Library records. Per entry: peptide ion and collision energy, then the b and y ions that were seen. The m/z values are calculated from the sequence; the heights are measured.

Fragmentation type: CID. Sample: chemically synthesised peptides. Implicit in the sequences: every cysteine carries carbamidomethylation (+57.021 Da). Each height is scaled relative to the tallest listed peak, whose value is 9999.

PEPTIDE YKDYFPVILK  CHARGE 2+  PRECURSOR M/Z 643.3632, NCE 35
260.197/385 "y2"
285.205/4 "y5++"
292.166/2170 "b2"
359.166/5 "b5++"
373.281/316 "y3"
407.193/1322 "b3"
407.692/1322 "b6++"
440.271/5 "y7++"
457.226/60 "b7++"
472.349/68 "y4"
497.784/16 "y8++"
513.768/99 "b8++"
561.832/2341 "y9++"
569.402/2221 "y5"
570.256/1106 "b4"
570.310/1106 "b9++"
716.471/2422 "y6"
717.324/1549 "b5"
814.377/54 "b6"
879.534/3215 "y7"
913.445/416 "b7"
994.561/9999 "y8"
1026.530/986 "b8"
1122.656/85 "y9"
1139.614/833 "b9"

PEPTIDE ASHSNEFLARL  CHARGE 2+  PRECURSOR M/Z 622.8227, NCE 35
249.109/73 "b5++"
288.203/347 "y2"
296.135/474 "b3"
310.200/46 "y5++"
359.240/635 "y3"
374.721/37 "y6++"
383.167/244 "b4"
387.164/318 "b7++"
431.743/353 "y7++"
443.706/259 "b8++"
472.324/825 "y4"
475.259/449 "y8++"
479.225/985 "b9++"
543.788/9999 "y9++"
557.275/7958 "b10++"
587.304/1282 "y10++"
619.393/35 "y5"
626.253/49 "b6"
748.435/603 "y6"
773.321/711 "b7"
862.478/1006 "y7"
886.405/363 "b8"
949.510/3027 "y8"
957.442/530 "b9"
1086.569/56 "y9"
1113.544/368 "b10"

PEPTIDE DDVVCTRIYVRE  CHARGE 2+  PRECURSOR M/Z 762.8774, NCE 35
231.061/31 "b2"
304.162/75 "y2"
330.130/232 "b3"
403.230/75 "y3"
418.243/25 "y6++"
429.198/61 "b4"
468.767/97 "y7++"
480.234/2 "b8++"
548.782/171 "y8++"
561.766/45 "b9++"
566.293/331 "y4"
589.229/32 "b5"
598.316/269 "y9++"
611.300/10 "b10++"
647.850/9999 "y10++"
679.377/335 "y5"
689.351/606 "b11++"
690.276/476 "b6"
705.364/4721 "y11++"
835.478/13 "y6"
846.377/173 "b7"
936.526/32 "y7"
959.461/134 "b8"
1096.557/21 "y8"
1122.525/205 "b9"
1195.625/11 "y9"
1221.593/271 "b10"
1377.694/1 "b11"

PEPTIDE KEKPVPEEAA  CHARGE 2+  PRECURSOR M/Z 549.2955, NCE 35
258.145/459 "b2"
290.135/256 "y3"
340.211/299 "b6++"
386.240/1349 "b3"
404.732/562 "b7++"
419.177/348 "y4"
420.727/441 "y8++"
469.253/3462 "b8++"
483.293/508 "b4"
485.248/1172 "y9++"
504.772/9999 "b9++"
516.230/8744 "y5"
582.361/8036 "b5"
615.298/264 "y6"
712.351/1765 "y7"
808.456/832 "b7"
840.446/890 "y8"
937.499/498 "b8"
969.489/1362 "y9"

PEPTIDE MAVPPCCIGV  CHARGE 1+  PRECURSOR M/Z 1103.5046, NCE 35
399.206/4 "b4"
448.222/12 "y4"
496.259/21 "b5"
608.253/45 "y5"
656.289/64 "b6"
705.306/121 "y6"
802.359/9999 "y7"
816.320/278 "b7"
901.427/1169 "y8"
929.404/1693 "b8"
972.464/32 "y9"
986.426/383 "b9"

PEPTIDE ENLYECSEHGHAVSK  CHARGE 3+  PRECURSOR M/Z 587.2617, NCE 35
167.110/7 "y3++"
202.629/11 "y4++"
234.145/40 "y2"
244.093/191 "b2"
271.158/18 "y5++"
299.669/95 "y6++"
333.213/44 "y3"
357.177/304 "b3"
368.198/141 "y7++"
404.250/101 "y4"
476.236/648 "y9++"
520.240/119 "b4"
541.309/205 "y5"
556.251/3974 "y10++"
581.727/9999 "b9++"
598.331/20 "y6"
610.238/40 "b10++"
620.772/7729 "y11++"
649.283/101 "b5"
678.767/53 "b11++"
735.390/41 "y7"
758.846/1922 "y13++"
807.336/329 "b14++"
809.313/25 "b6"
864.432/6 "y8"
896.345/8 "b7"
1219.468/8 "b10"